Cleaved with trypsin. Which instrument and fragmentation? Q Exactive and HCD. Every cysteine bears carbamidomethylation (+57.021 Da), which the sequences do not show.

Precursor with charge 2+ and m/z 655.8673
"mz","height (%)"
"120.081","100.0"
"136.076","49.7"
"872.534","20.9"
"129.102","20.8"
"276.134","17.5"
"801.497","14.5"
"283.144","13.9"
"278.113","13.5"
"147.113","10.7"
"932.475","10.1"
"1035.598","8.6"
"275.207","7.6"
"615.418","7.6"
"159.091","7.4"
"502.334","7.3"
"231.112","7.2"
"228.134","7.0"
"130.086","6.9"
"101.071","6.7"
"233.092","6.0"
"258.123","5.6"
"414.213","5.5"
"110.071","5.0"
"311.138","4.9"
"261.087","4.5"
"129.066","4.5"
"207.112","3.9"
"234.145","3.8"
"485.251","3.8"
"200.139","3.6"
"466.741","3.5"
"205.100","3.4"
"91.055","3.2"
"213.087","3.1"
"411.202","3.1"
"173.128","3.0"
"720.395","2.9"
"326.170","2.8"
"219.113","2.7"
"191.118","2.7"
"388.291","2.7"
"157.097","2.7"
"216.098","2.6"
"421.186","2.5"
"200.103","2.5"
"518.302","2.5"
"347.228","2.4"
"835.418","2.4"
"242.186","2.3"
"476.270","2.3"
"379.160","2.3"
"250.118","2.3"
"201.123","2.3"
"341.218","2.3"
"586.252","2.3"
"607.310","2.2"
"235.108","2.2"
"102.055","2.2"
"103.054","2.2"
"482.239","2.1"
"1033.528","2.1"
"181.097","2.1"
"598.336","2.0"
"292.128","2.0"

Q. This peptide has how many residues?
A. Peptide length = 11 residues.

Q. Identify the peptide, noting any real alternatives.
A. GAFYAWLNIKK
Conf.: almost certain, 99%

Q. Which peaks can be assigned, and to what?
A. a(2) = 101.071; immonium F = 120.081; b(2) = 129.066; y(1)-18 = 129.102; y(1)-17 = 130.086; immonium Y = 136.076; y(1) = 147.113; immonium W = 159.091; internal-AF-28 = 191.118; internal-LN-28 = 200.139; internal-YA-28 = 207.112; internal-AF = 219.113; internal-LN = 228.134; internal-YA = 235.108; internal-IK = 242.186; b(3)-18 = 258.123; y(2) = 275.207; b(3) = 276.134; internal-FY-28 = 283.144; internal-FY = 311.138; internal-LNI = 341.218; y(3) = 388.291; internal-WLN = 414.213; b(4)-18 = 421.186; internal-AWLN = 485.251; y(4) = 502.334; y(8)(2+) = 518.302; y(5) = 615.418; y(6) = 801.497; y(7) = 872.534; y(8) = 1035.598